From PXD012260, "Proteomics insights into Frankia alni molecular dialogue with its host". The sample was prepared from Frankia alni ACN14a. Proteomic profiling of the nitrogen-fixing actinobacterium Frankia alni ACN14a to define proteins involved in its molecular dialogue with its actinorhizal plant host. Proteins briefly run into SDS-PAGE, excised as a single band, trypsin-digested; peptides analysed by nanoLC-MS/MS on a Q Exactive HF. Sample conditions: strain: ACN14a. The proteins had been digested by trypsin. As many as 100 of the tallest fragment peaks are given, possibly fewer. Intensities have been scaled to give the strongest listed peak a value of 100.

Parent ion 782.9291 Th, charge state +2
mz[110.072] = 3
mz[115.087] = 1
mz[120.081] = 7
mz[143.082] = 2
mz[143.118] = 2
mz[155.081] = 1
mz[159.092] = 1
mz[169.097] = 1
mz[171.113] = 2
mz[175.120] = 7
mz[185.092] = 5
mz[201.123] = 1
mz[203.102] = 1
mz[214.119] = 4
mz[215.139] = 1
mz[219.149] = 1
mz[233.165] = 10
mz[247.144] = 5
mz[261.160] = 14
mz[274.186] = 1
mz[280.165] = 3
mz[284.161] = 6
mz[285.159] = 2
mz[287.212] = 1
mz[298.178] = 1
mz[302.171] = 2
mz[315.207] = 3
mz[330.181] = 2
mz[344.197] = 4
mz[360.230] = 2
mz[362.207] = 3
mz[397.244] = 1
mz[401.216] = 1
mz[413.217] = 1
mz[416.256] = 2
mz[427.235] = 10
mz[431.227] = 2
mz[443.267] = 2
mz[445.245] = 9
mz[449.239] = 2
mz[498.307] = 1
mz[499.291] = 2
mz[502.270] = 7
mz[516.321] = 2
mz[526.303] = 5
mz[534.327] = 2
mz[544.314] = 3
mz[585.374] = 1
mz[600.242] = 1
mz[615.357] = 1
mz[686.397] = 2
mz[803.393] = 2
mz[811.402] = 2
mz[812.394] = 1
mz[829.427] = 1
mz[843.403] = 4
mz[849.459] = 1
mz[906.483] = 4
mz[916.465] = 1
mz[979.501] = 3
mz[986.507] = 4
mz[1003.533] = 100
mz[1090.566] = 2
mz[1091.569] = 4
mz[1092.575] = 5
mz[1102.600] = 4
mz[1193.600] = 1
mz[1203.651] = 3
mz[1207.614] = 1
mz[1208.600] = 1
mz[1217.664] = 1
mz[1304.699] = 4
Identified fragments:
175.12 → y1
274.19 → y2
615.36 → y5
686.40 → y6
849.46 → y7
906.48 → y8
1003.53 → y9
502.27 → y9²⁺
1102.60 → y10
1203.65 → y11
1304.70 → y12
261.16 → b2
362.21 → b3
986.51 → y9-NH3
344.20 → b3-H2O
445.25 → b4-H2O
544.31 → b5-H2O
233.17 → a2
155.08 → internal PG
185.09 → internal TT-H2O
201.12 → internal TV
203.10 → internal TT
215.14 → internal LT
280.17 → internal TVP-H2O
284.16 → internal TTV-H2O
298.18 → internal TVP
302.17 → internal TTV
413.22 → internal ANNL
120.08 → imm. F
Potential peptides:
- FLTTVPGYANNLVR (secure)
Mods: none; Mass error: +1.7 ppm; Explained intensity: 69%; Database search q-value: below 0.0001; Taxon: Frankia alni; Observed mass: 1563.844 Da; Stretches of unproven order: F1-L2, N10-L12